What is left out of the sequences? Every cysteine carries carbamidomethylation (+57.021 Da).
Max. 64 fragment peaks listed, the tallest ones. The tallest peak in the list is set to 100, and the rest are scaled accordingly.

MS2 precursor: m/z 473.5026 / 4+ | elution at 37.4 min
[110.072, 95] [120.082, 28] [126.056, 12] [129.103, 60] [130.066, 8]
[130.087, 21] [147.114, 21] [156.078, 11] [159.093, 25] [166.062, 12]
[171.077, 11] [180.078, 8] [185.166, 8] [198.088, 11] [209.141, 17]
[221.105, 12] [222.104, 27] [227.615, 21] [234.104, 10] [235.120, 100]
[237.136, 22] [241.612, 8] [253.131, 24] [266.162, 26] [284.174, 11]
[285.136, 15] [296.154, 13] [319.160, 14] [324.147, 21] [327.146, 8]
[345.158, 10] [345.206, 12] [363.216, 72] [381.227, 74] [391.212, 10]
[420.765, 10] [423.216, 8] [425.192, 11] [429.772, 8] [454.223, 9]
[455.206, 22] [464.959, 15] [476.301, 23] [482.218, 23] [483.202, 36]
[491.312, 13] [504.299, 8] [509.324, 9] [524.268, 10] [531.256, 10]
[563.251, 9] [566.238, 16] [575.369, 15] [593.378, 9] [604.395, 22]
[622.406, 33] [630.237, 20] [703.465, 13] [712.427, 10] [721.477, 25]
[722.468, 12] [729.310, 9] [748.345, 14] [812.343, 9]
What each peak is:
y1 +K 147.114
y2 +H 284.174
y3 +P 381.227
y4 +K 509.324
y5 +L 622.406
y6 +V 721.477
y7++ +H 429.772
y1-H2O 129.103
y1-NH3 130.087
y2-H2O 266.162
y3-H2O 363.216
y4-H2O 491.312
b2-H2O 198.088
b3-H2O 345.158
b4-H2O 482.218
b4-NH3 483.202
b4-H2O++ 241.612
b5-NH3 630.237
b6-NH3 729.310
internal-WHV 423.216
internal-LKPH 476.301
internal-VTWH 524.268
H immonium 110.072
F immonium 120.082
W immonium 159.093
Proposed peptides:
* QSFHM(+15.99)VTWHVLKPHK (confidence 0.99)
Mods: oxidation on M5 | Calculated monoisotopic mass: 1889.9723 Da | Error: +4.8 ppm | Cleavages seen: 7 of 14 | From protein: Zinc finger protein 394 (ZNF394, Q53GI3) | Location: 319-333 | Observed mass: 1889.981 Da | Residues the ladder does not order: Q1-W8

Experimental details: Origin (species): Homo sapiens. Digestion protease: trypsin. Fragment ions were generated by HCD.